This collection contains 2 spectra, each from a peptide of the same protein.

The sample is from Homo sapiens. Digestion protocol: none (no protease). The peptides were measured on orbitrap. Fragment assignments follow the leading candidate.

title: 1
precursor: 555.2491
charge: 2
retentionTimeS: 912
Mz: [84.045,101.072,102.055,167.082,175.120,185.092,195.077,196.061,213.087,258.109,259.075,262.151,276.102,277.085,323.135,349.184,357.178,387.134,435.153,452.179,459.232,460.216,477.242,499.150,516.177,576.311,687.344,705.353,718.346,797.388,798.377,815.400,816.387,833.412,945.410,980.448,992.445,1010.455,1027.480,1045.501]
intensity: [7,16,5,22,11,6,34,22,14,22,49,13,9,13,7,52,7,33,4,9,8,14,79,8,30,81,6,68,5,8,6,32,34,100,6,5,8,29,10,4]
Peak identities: 175.120 [y1+ +R]; 262.151 [y2+ +S]; 349.184 [y3+ +S]; 477.242 [y4+ +Q]; 576.311 [y5+ +V]; 705.353 [y6+ +E]; 833.412 [y7+ +Q]; 980.448 [y8+ +M[Oxidation]]; 277.085 [b2+ +EM[Oxidation]]; 459.232 [y4-H2O+]; 460.216 [y4-NH3+]; 687.344 [y6-H2O+]; 815.400 [y7-H2O+]; 816.387 [y7-NH3+]; 213.087 [b2-CH4SO+]; 259.075 [b2-H2O+]; 387.134 [b3-H2O+]; 516.177 [b4-H2O+]; 102.055 [a1+]; 258.109 [int. QE]; 276.102 [int. M[Oxidation]Q]; 357.178 [int. QEV]; 84.045 [immonium E-H2O]; 101.072 [immonium Q]
Proposed sequence: EM[Oxidation]QEVQSSR
Est. probability: 0.99

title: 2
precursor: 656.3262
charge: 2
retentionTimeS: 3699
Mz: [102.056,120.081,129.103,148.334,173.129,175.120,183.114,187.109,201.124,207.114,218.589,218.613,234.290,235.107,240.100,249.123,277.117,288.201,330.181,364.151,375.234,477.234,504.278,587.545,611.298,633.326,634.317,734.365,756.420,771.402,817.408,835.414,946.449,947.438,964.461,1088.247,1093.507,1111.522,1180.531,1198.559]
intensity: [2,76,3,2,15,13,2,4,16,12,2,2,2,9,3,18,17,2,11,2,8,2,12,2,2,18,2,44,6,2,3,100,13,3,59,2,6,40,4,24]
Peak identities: 175.120 [y1+ +R]; 288.201 [y2+ +L]; 375.234 [y3+ +S]; 504.278 [y4+ +E]; 633.326 [y5+ +E]; 734.365 [y6+ +T]; 835.414 [y7+ +T]; 964.461 [y8+ +E]; 1111.522 [y9+ +F]; 1198.559 [y10+ +S]; 201.124 [b2+ +LS]; 477.234 [b4+ +FE]; 817.408 [y7-H2O+]; 946.449 [y8-H2O+]; 947.438 [y8-NH3+]; 1093.507 [y9-H2O+]; 1180.531 [y10-H2O+]; 183.114 [b2-H2O+]; 330.181 [b3-H2O+]; 173.129 [a2+]; 207.114 [int. SF-CO]; 235.107 [int. SF]; 249.123 [int. FE-CO]; 277.117 [int. FE]; 364.151 [int. SFE]; 102.056 [immonium E]; 120.081 [immonium F]
Proposed sequence: LSFETTEESLR
Est. probability: 0.99

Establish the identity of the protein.
Heterogeneous nuclear ribonucleoproteins A2/B1 (HNRNPA2B1, P22626).

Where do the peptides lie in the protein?
LSFETTEESLR (28-38), EMQEVQSSR (192-200).

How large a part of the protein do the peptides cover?
Coverage: 20 of 353 residues, 6%.